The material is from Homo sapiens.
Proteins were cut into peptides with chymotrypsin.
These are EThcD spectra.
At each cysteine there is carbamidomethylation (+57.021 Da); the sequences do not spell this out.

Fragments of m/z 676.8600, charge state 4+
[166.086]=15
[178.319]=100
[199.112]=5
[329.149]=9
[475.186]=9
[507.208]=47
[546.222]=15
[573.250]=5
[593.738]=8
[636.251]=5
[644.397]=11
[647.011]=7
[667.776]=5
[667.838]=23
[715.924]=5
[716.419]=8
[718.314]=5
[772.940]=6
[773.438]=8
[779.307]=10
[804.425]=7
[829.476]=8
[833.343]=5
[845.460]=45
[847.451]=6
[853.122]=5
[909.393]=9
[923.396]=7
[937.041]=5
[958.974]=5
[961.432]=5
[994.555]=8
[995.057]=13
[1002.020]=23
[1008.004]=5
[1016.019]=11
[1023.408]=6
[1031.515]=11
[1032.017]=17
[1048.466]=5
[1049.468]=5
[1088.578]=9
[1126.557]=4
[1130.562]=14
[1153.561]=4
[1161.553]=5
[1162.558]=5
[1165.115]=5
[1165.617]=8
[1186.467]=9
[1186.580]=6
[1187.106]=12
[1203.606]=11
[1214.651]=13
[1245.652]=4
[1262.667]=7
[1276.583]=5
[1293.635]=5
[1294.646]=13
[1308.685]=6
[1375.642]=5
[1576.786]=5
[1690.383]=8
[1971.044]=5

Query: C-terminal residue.
Phenylalanine, symbol F.

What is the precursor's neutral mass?
Subtract 1.00728 from the m/z and multiply the result by 4: 2703.411 Da.

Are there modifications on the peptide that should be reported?
None.

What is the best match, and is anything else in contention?
  TITLTPKVTCVVVDISKDDPEVQF - 0.99

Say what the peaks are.
z18 2+ isotope 1032.017
y1 166.086
z20 2+ 1130.562
c22 2+ 1214.651
c18 2+ isotope 995.057
z21 2+ 1187.106
z18 2+ 1031.515
c6 644.397
c21 2+ isotope 1165.617
c14 2+ isotope 773.438
c18 2+ 994.555
c15 2+ 829.476
b22 3+ 804.425
c14 2+ 772.940
z11 1276.583
c21 2+ 1165.115
z10+H 1162.558
c17 2+ 937.041
z9+H 1049.468
z6 718.314
z8 961.432
z10 1161.553
z7 833.343
z9 1048.466
z12 1375.642
y22 2+ 1245.652

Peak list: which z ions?
z6, z7, z8, z9, z10, z11, z12, z18, z20 and z21.

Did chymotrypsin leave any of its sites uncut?
Yes, 1; the enzyme did not cut after L4.

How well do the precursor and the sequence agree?
The deviation from the calculated m/z of 676.8583 is +2.5 ppm.